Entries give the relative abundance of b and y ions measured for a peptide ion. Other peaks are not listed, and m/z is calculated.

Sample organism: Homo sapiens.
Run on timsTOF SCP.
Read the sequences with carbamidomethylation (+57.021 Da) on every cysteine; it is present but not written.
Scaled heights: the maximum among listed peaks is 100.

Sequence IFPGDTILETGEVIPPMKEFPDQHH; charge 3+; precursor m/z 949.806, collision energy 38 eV
261.160 Th, 68 [b2]
293.136 Th, 34 [y2]
415.234 Th, 36 [b4]
421.194 Th, 47 [y3]
455.196 Th, 100 [y7²⁺]
633.274 Th, 62 [y5]
633.290 Th, 13 [y10²⁺]
681.817 Th, 78 [y11²⁺]
738.359 Th, 64 [y12²⁺]
744.393 Th, 55 [b7]
780.342 Th, 75 [y6]
852.414 Th, 82 [y14²⁺]
857.477 Th, 64 [b8]
909.385 Th, 53 [y7]
931.449 Th, 74 [y16²⁺]
995.970 Th, 70 [y17²⁺]
1052.512 Th, 62 [y18²⁺]
1087.567 Th, 54 [b10]
1265.573 Th, 59 [y10]
1273.631 Th, 26 [b12]

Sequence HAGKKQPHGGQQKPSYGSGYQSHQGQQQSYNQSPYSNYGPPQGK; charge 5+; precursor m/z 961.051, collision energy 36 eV
526.298 Th, 100 [y5]
583.320 Th, 38 [y6]
604.291 Th, 93 [y11²⁺]
647.807 Th, 62 [y12²⁺]
650.373 Th, 34 [b6]
691.874 Th, 38 [b13²⁺]
746.383 Th, 37 [y7]
747.426 Th, 26 [b7]
768.857 Th, 8 [y14²⁺]
947.458 Th, 24 [y9]
1207.574 Th, 40 [y11]

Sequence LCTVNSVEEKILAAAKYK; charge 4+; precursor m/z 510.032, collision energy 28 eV
274.122 Th, 36 [b2]
310.176 Th, 58 [y2]
375.170 Th, 89 [b3]
382.737 Th, 82 [y7²⁺]
438.271 Th, 81 [y3]
474.238 Th, 26 [b4]
509.308 Th, 38 [y4]
580.345 Th, 70 [y5]
588.281 Th, 61 [b5]
632.369 Th, 53 [y11²⁺]
637.326 Th, 65 [b11²⁺]
651.382 Th, 52 [y6]
675.313 Th, 49 [b6]
725.419 Th, 89 [y13²⁺]
729.387 Th, 100 [b13²⁺]
764.466 Th, 42 [y7]
877.551 Th, 57 [y8]

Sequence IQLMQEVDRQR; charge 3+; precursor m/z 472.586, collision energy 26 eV
303.178 Th, 73 [y2]
459.279 Th, 44 [y3]
531.261 Th, 36 [y8²⁺]
587.803 Th, 100 [y9²⁺]
614.333 Th, 58 [b5]
651.833 Th, 47 [y10²⁺]
930.475 Th, 17 [y7]

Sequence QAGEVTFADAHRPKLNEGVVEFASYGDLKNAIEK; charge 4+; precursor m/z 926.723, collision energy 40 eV
276.155 Th, 78 [y2]
460.277 Th, 72 [y4]
485.235 Th, 50 [b5]
574.320 Th, 26 [y5]
575.809 Th, 36 [y10²⁺]
619.325 Th, 42 [y11²⁺]
642.310 Th, 18 [b12²⁺]
702.414 Th, 28 [y6]
728.378 Th, 31 [y13²⁺]
792.899 Th, 100 [y14²⁺]
815.499 Th, 60 [y7]
919.416 Th, 28 [b9]
987.547 Th, 29 [y9]
990.453 Th, 33 [b10]
1125.069 Th, 51 [b21²⁺]
1150.610 Th, 17 [y10]
1237.642 Th, 30 [y11]